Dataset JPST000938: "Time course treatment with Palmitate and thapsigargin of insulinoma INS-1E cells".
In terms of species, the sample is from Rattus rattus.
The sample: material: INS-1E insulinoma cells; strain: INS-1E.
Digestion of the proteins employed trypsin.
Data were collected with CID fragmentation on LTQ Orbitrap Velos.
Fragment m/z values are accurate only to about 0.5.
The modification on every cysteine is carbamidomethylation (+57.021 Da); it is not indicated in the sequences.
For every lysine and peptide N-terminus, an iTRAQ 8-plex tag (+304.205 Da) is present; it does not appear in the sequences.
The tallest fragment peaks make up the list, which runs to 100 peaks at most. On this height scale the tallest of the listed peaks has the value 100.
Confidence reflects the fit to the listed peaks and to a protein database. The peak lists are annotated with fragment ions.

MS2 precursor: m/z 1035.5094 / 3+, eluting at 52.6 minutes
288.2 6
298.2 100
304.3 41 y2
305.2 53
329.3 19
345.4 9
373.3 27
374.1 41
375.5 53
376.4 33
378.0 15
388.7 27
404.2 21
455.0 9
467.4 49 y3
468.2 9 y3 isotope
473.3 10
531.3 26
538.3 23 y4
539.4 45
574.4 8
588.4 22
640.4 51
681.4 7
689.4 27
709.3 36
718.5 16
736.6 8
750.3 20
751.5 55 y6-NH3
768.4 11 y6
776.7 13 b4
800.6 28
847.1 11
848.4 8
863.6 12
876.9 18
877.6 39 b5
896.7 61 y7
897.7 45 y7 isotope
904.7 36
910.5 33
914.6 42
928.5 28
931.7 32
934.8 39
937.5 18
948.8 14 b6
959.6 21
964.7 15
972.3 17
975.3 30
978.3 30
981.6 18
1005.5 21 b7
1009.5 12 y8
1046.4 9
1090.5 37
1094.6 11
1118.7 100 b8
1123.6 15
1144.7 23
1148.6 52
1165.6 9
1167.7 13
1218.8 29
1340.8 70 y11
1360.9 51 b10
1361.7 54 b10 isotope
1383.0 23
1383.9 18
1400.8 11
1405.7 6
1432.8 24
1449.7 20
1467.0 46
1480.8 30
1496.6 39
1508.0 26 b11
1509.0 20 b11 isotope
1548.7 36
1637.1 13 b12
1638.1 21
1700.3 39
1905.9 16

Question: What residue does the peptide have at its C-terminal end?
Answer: Arginine, written R.

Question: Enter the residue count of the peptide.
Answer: 24 residues.

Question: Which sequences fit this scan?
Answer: TNQQTAGLEIM[Oxidation]EQM[Oxidation]ALLQETAYER (prob. 0.99)

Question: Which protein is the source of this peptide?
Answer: Conserved oligomeric Golgi complex subunit 6 (Cog6, Q68FP9, Rattus norvegicus), residues 202 to 225.

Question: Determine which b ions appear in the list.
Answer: b4, b5, b6, b7, b8, b10, b11 and b12.

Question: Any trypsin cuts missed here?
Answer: Missed cleavages: none.